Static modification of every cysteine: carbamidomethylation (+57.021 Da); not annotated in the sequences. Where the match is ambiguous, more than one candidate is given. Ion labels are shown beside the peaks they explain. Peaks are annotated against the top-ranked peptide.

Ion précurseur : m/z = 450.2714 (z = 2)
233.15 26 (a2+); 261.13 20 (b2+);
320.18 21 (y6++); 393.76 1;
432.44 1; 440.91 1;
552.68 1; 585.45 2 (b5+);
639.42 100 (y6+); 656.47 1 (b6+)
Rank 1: LFPNIAPK
Match confidence: confident
Modified residues: none
Elemental formula: C44H70N10O10
Precursor mass error: +0.7 ppm
Intensity explained: 97%
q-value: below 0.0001
Protein: Putative peptidyl-prolyl cis-trans isomerase (SAV0954, Q99VD4)
Residues: 31-38
Order not fixed by the main ion series: L1-F2, P3-I5, P7-K8

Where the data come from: Sampled organism(s): Staphylococcus aureus subsp. aureus str. Newman. enzyme=trypsin. Note that fragmentation was by CID. Fragments were measured at unit resolution, so match them within 0.5 m/z.